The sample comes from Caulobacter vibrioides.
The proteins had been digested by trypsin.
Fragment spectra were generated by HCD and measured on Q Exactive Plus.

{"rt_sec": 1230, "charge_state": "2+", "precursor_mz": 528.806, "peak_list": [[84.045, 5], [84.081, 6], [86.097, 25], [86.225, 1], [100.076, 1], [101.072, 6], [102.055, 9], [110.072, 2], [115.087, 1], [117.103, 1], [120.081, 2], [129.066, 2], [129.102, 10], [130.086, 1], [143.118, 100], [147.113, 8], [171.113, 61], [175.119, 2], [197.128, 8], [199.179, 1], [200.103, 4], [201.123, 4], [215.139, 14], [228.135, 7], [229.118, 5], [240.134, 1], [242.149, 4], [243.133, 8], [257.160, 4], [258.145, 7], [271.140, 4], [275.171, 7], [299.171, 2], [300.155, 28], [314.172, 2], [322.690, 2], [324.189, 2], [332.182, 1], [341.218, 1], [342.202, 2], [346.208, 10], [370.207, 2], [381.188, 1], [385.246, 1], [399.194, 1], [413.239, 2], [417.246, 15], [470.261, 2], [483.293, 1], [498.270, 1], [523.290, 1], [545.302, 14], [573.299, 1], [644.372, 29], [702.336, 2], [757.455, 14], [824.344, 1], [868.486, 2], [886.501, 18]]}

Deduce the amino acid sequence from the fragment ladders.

The 2+ precursor ion, m/z 528.806, has neutral mass 1055.597 Da.

y ladder from the C-terminus, baseline water + proton = 19.018:
y1 147.113: +128.095 = K
y2 275.171: +128.058 = Q
y3 346.208: +71.037 = A
y4 417.246: +71.038 = A
y5 545.302: +128.056 = Q
y6 644.372: +99.070 = V
y7 757.455: +113.083 = L/I
y8 886.501: +129.046 = E
MH+ exceeds the last y ion by 170.10, corresponding to a gap that may be A + V, or G + L/I (this step gives no order)

We read the b series from the N-terminus, starting from a proton (1.007):
b2 171.113: +170.106 = a gap that may be A + V, or G + L/I (this step gives no order)
b3 300.155: +129.042 = E
b4 413.239: +113.084 = L/I

These steps get as far as [170.106 Da]ELVQAAQK, leaving the gaps open. Read L as L or I.

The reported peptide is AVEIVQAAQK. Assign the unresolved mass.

170.106 Da is AV, whose residues add up to 170.106.
The peptide's calculated mass is 1055.598 Da.

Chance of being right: 99%
Assigned peaks: a2 at 143.12, b2 at 171.11, y6 at 644.37, b3 at 300.16, imm L/I at 86.10, y8 at 886.50, y4 at 417.25, y5 at 545.30, int EI-CO at 215.14, y7 at 757.46, y3 at 346.21, y1-H2O at 129.10, imm E at 102.06, y1 at 147.11, int EI at 243.13, int VQ at 228.14, y2 at 275.17, y2-NH3 at 258.15, imm Q at 101.07, imm K-NH3 at 84.08, int VE at 229.12, imm E-H2O at 84.05, y2-H2O at 257.16, int QA at 200.10, int VE-CO at 201.12, int QAA at 271.14, y6++ at 322.69, int VQA at 299.17, int VEI-H2O at 324.19, int VEI at 342.20, b4 at 413.24, int VQAA at 370.21, y6-NH3++ at 314.17, int EIVQ at 470.26, y8-H2O at 868.49, y1-NH3 at 130.09, a4 at 385.25, int IVQ at 341.22